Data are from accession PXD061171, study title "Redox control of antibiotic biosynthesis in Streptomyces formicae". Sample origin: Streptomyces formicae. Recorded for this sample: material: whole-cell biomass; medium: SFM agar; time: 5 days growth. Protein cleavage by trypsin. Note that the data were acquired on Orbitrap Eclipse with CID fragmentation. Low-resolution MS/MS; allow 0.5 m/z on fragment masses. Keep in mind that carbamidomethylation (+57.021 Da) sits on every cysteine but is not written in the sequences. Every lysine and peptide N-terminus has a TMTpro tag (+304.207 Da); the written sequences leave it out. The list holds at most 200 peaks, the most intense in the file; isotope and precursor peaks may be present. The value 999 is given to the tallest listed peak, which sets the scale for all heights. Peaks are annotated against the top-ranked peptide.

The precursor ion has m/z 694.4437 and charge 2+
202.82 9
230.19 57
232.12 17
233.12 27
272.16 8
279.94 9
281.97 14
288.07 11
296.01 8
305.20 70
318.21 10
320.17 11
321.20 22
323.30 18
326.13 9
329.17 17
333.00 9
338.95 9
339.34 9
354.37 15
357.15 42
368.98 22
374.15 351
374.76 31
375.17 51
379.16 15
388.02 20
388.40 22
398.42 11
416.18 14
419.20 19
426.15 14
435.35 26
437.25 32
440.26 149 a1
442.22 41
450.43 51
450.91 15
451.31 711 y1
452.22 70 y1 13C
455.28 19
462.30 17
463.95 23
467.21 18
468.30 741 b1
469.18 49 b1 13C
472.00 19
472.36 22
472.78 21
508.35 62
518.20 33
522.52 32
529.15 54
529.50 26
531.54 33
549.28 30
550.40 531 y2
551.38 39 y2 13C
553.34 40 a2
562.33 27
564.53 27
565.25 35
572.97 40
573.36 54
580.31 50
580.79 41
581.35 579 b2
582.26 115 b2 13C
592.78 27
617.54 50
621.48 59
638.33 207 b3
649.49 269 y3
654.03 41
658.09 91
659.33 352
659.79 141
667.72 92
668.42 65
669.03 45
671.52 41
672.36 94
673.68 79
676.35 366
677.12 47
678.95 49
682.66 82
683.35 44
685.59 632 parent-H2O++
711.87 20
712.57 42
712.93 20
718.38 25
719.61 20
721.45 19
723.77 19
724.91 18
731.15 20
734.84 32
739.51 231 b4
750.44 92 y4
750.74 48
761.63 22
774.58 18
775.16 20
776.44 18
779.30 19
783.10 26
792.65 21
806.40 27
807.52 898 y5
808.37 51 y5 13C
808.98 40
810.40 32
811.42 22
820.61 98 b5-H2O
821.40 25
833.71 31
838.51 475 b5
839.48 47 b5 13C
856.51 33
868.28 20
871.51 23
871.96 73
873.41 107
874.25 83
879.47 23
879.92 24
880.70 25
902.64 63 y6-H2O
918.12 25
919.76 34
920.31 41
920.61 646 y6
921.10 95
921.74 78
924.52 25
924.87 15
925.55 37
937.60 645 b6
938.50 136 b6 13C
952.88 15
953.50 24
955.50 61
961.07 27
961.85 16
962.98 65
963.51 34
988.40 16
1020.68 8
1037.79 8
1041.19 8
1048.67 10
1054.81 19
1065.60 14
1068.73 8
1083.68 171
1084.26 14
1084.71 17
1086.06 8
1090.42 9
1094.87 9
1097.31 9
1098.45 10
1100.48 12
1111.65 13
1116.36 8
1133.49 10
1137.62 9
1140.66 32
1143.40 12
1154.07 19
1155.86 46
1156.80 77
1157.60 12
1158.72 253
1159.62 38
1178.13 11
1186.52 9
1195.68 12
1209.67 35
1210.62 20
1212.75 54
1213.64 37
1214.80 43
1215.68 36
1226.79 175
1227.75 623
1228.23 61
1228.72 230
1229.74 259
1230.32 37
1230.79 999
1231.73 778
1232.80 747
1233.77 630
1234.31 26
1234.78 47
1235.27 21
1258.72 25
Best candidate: YLGTVVK
Probability: 0.99
Modifications: only the fixed ones | Elemental formula: C53[13C]14H112N10[15N]4O16 | Theoretical neutral mass: 1386.8732 Da | Error: -0.2 ppm | Explained intensity: 41% | Bond coverage: 6 of 6 | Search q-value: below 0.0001 | Neutral mass: 1386.873 Da